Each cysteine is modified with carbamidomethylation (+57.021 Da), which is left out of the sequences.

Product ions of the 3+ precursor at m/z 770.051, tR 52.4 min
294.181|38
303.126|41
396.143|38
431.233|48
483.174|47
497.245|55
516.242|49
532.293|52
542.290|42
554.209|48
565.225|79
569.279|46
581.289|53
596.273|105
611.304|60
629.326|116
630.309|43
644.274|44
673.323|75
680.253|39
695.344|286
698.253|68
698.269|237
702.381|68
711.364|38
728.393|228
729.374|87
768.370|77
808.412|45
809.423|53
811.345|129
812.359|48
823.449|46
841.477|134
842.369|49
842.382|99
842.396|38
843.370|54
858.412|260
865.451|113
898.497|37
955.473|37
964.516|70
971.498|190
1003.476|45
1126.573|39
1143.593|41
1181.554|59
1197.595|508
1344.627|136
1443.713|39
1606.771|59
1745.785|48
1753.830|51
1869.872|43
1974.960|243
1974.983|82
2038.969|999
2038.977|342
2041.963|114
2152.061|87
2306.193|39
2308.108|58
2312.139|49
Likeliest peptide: VGLPTSFYVM[+15.9949]PELYYTHFK
Chance of being right: 99%
Modifications: oxidation on M10
Molecular formula: C112H158N22O29S
Intensity explained: 50%
Labelled peaks:
y2 294.181
y3 431.233
y4 532.293
int PTSFY 596.273
y5 695.344
b7 702.381
y6 858.412
b8 865.451
b9 964.516
y7 971.498
y9 1197.595
y10 1344.627
y11 1443.713
y12 1606.771
y13 1753.830
y16-CH4SO 1974.960
y16 2038.969
y17 2152.061

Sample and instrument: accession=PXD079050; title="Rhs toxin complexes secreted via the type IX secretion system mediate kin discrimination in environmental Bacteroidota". The sample was obtained from Chryseobacterium nematophagum. Sample details: material: culture supernatant (secreted proteins); genotype: wild type; time: overnight culture; extract: TCA precipitation. The digesting enzyme was trypsin. Acquisition instrument: timsTOF HT.